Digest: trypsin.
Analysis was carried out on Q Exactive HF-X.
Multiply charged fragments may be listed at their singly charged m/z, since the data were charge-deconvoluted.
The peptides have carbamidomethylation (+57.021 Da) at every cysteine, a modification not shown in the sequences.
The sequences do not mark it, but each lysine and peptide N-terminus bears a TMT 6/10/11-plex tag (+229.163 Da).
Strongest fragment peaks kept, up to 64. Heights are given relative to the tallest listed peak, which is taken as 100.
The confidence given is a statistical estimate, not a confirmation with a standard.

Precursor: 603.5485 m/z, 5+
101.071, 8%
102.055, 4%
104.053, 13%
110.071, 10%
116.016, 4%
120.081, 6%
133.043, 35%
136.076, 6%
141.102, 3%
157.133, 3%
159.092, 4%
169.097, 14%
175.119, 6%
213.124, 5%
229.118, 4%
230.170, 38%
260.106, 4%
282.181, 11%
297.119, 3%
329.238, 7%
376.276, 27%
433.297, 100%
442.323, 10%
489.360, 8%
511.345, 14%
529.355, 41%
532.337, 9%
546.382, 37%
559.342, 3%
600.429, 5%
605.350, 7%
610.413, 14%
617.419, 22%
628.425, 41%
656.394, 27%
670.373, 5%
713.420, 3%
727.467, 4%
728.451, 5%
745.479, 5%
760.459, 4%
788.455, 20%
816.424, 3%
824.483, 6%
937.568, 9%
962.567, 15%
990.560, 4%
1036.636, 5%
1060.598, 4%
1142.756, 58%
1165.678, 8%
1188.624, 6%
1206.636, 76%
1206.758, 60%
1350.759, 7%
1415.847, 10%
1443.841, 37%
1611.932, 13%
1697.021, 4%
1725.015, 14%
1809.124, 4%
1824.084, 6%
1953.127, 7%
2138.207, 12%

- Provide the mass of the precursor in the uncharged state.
  Computed: 3012.706 Da. Method: (m/z − 1.00728) × 5.

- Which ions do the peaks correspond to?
  376.276 [y1 +K], 433.297 [y2 +G], 546.382 [y3 +L], 617.419 [y4 +A], 745.479 [y5 +Q], 990.560 [y8 +GGM], 329.238 [b1 +V], 442.323 [b2 +L], 529.355 [b3 +S], 628.425 [b4 +V], 788.455 [b5 +C], 1443.841 [b9], 1611.932 [b11 +PA], 1725.015 [b12 +I], 1824.084 [b13 +V], 1953.127 [b14 +E], 2138.207 [b17 +AGG], 728.451 [y5-NH3], 511.345 [b3-H2O], 610.413 [b4-H2O], 713.420 [b9-H2O(2+)], 1060.598 [b17-H2O(2+)], 600.429 [a4], 760.459 [a5], 1415.847 [a9], 1697.021 [a12], 141.102 [internal PA-CO], 169.097 [internal PA], 229.118 [internal VE], 260.106 [internal VC], 282.181 [internal PAI], 559.342 [internal SNK], 656.394 [internal PSNK], 824.483 [internal PSNKPA], 101.071 [immonium Q], 102.055 [immonium E], 104.053 [immonium M], 133.043 [immonium C(cam)], 230.170 [tag ion]

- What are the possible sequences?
  VLSVCPSNKPAIVEAGGMQALGK - 99%

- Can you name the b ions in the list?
  b1, b2, b3, b4, b5, b9, b11, b12, b13, b14 and b17.

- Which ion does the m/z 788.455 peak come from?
  mz=788.455; ion=b5; description=the first 5 residues (VLSVC), charge 1+